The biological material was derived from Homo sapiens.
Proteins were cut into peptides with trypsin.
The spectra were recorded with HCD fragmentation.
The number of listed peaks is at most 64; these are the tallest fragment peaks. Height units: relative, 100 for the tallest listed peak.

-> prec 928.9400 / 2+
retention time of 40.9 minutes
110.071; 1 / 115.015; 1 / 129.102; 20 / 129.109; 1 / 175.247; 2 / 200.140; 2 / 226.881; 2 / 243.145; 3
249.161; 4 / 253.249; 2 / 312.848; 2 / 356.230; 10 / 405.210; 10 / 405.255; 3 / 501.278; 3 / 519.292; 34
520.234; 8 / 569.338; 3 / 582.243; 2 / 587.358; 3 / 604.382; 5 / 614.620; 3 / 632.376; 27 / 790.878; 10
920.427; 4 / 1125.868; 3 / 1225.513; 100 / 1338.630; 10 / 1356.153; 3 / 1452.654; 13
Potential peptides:
* LYKNIPQMSFDDTER (90%)
Calculated monoisotopic mass: 1855.8774 Da
Precursor error: -6.5 ppm
Explained intensity: 74%
Source protein: PITH domain-containing protein 1 (PITHD1, Q9GZP4)
Position in protein: 107-121
Taxon: Homo sapiens
Precursor neutral mass: 1855.865 Da
Ions assigned:
m/z 405.210: y3+
m/z 520.234: y4+
m/z 1225.513: y10+
m/z 790.878: y13++
m/z 405.255: b3+
m/z 519.292: b4+
m/z 632.376: b5+
m/z 501.278: b4-H2O+
m/z 249.161: a2+
m/z 604.382: a5+
m/z 920.427: precursor-NH3++
m/z 243.145: int(KN)
m/z 356.230: int(KNI)